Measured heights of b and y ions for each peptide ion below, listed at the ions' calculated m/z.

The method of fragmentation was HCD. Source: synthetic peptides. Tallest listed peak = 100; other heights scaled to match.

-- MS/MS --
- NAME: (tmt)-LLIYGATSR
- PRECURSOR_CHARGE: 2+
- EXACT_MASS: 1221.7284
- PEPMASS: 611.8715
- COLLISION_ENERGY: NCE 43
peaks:
456.338[100%] "b2"
343.254[95%] "b1"
569.422[81%] "b3"
175.119[57%] "y1"
789.507[46%] "b5"
880.489[41%] "y8"
654.321[33%] "y6"
767.405[29%] "y7"
732.486[21%] "b4"
860.544[19%] "b6"
491.257[18%] "y5"
262.151[15%] "y2"
363.199[7%] "y3"
434.236[4%] "y4"
961.592[4%] "b7"

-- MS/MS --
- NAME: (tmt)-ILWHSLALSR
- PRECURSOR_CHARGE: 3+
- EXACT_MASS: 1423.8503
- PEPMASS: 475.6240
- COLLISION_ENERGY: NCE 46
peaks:
343.254[100%] "b1"
456.338[70%] "b2"
175.119[33%] "y1"
646.388[24%] "y6"
446.272[17%] "y4"
559.356[13%] "y5"
642.418[11%] "b3"
262.151[8%] "y2"
375.235[6%] "y3"
433.758[4%] "b5++"
390.242[3%] "b4++"
783.447[3%] "y7"

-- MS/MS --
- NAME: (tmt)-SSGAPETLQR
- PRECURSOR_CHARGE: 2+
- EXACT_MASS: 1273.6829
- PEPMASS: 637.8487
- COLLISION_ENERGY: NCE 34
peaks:
175.119[100%] "y1"
517.309[100%] "y4"
532.293[100%] "b4"
758.388[50%] "b6"

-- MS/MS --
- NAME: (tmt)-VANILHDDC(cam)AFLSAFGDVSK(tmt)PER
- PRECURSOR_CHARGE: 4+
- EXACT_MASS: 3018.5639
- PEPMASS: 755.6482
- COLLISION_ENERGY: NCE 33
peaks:
740.487[100%] "b5"
627.403[91%] "b4"
472.790[73%] "y6++"
711.383[56%] "y11++"
514.319[52%] "b3"
669.837[49%] "b10++"
1072.020[48%] "y17++"
841.459[47%] "y13++"
554.303[44%] "b8++"
767.925[42%] "y12++"
760.702[36%] "y18+++"
634.319[35%] "b9++"
1014.507[35%] "y16++"
496.790[32%] "b7++"
743.372[29%] "b11++"
956.993[27%] "y15++"
876.978[24%] "y14++"
401.214[19%] "y3"
439.276[19%] "b6++"
632.348[18%] "y9++"
1140.549[18%] "y18++"
175.119[16%] "y1"
667.867[15%] "y10++"
799.914[13%] "b12++"
944.573[11%] "y6"
1421.759[11%] "y11"
845.504[10%] "y5"
1263.689[10%] "y9"
1116.621[9%] "y8"
843.430[8%] "b13++"
400.276[7%] "b2"
1334.727[4%] "y10"
530.303[2%] "y7++"
558.814[2%] "y8++"